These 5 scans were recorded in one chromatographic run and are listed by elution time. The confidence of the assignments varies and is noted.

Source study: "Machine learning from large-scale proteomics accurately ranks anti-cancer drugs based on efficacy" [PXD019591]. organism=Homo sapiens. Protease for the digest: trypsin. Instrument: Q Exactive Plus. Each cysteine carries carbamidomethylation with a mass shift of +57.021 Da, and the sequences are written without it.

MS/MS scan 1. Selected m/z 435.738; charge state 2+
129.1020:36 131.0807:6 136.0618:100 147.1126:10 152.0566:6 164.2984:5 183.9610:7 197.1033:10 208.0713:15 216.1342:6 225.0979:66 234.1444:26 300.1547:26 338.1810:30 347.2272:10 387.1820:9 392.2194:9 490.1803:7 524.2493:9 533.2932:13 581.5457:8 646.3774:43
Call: no reliable match
Neutral mass: 869.461 Da

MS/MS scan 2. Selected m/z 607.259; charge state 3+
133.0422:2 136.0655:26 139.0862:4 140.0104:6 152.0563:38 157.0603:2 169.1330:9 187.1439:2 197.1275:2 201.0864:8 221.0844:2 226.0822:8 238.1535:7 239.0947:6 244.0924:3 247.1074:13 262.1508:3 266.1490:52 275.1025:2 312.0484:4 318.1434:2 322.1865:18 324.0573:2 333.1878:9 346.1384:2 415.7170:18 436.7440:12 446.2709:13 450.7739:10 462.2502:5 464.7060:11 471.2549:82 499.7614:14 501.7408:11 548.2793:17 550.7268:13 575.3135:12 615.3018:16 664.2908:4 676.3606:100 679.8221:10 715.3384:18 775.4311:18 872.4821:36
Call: no confident match
Neutral mass: 1818.755 Da

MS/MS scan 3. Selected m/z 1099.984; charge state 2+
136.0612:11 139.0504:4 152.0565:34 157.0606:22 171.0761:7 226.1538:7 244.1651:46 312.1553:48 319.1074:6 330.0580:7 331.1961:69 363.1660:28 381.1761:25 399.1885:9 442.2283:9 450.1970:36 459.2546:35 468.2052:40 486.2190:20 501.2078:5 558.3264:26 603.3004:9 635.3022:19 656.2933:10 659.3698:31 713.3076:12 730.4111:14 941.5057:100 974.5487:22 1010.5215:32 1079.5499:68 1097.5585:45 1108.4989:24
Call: [-17.0265]-QISSSSTGCLSS[+79.9663]PNATVQSPK (99%)
Protein match: Influenza virus NS1A-binding protein (IVNS1ABP, Q9Y6Y0)
Neutral mass: 2197.953 Da
Ions assigned:
136.0612 11 unknown
139.0504 4 unknown
152.0565 34 unknown
157.0606 22 unknown
171.0761 7 unknown
226.1538 7 y2-H2O
244.1651 46 y2
312.1553 48 b3
319.1074 6 internal TGC
330.0580 7 unknown
331.1961 69 y3
363.1660 28 unknown
381.1761 25 b4-H2O
399.1885 9 b4
442.2283 9 y4-NH3
450.1970 36 unknown
459.2546 35 y4
468.2052 40 b5-H2O
486.2190 20 b5
501.2078 5 unknown
558.3264 26 y5
603.3004 9 unknown
635.3022 19 unknown
656.2933 10 b7-H2O
659.3698 31 y6
713.3076 12 b8-H2O
730.4111 14 y7
941.5057 100 y9
974.5487 22 unknown
1010.5215 32 y10-H3PO4
1079.5499 68 unknown
1097.5585 45 y11-H3PO4
1108.4989 24 y10

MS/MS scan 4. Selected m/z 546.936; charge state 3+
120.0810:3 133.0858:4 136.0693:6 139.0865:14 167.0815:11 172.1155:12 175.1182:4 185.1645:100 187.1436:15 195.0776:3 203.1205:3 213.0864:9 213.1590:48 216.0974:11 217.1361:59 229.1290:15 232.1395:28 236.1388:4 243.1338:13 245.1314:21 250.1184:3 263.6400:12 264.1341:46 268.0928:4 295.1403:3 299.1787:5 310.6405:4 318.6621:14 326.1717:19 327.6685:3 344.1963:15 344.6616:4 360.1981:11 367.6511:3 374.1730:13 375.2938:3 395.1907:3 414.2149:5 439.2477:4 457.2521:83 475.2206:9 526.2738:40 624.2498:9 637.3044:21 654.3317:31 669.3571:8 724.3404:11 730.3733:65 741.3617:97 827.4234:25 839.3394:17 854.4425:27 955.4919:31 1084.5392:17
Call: no peptide assigned
Neutral mass: 1637.786 Da

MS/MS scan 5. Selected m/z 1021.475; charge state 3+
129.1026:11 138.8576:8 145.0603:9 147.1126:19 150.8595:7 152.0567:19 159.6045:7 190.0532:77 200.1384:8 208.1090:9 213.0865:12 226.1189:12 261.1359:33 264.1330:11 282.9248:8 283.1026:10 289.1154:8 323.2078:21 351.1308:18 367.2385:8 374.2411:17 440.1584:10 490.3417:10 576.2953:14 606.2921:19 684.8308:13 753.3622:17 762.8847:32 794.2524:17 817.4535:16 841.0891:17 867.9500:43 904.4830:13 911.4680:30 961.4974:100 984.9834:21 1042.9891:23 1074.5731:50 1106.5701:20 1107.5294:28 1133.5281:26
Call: none found
Neutral mass: 3061.403 Da